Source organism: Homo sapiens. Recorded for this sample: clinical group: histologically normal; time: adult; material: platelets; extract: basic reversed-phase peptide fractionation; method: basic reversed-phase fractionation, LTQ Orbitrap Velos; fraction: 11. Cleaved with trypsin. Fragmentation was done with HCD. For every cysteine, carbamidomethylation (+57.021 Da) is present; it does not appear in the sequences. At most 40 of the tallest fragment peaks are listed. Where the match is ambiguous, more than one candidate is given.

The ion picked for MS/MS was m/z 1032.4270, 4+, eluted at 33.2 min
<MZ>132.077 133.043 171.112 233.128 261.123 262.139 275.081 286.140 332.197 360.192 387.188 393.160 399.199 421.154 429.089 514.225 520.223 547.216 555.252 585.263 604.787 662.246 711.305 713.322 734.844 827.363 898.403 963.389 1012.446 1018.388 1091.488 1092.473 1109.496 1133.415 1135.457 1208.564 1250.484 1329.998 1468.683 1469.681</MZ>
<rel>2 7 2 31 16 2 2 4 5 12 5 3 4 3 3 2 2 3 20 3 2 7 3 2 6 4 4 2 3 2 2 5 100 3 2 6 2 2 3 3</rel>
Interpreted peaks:
y2 +DK: 262.139
y3 +H: 399.199
y4 +D: 514.225
y5 +A: 585.263
y6 +Q: 713.322
y7 +N: 827.363
y8 +A: 898.403
y9 +N: 1012.446
y10 +P: 1109.496
y10 2+: 555.252
y11 +V: 1208.564
y11 2+: 604.787
y13 +PY: 1468.683
y13 2+: 734.844
b2 +IG: 171.112
b3 +D: 286.140
b4 +T: 387.188
b5 +C: 547.216
b6 +D: 662.246
b9 +NNQ: 1018.388
b10 +D: 1133.415
y10-H2O: 1091.488
y10-NH3: 1092.473
int. PY-CO: 233.128
int. PY: 261.123
int. NC: 275.081
int. PYV: 360.192
int. CPY: 421.154
int. CPYV: 520.223
imm(C(cam)): 133.043
y13 isotope: 1469.681
Potential peptides:
- IGDTCDNNQDIDEDGHQNNLDNCPYVPNANQADHDK selected as M+1 [0.55]
- IGDTCDNNQDIDEDGHQN[+0.9840]NLDNCPYVPNANQADHDK [0.10]
- IGDTCDNNQDIDEDGHQNN[+0.9840]LDNCPYVPNANQADHDK [0.10]
- IGDTCDNNQDIDEDGHQ[+0.9840]NNLDNCPYVPNANQADHDK [0.05]
- something unlisted [0.20]
Protein match: Thrombospondin-1 (THBS1, P07996)
Location: 852-887
Protein's organism: Homo sapiens
Neutral mass: 4125.679 Da (M+1 peak)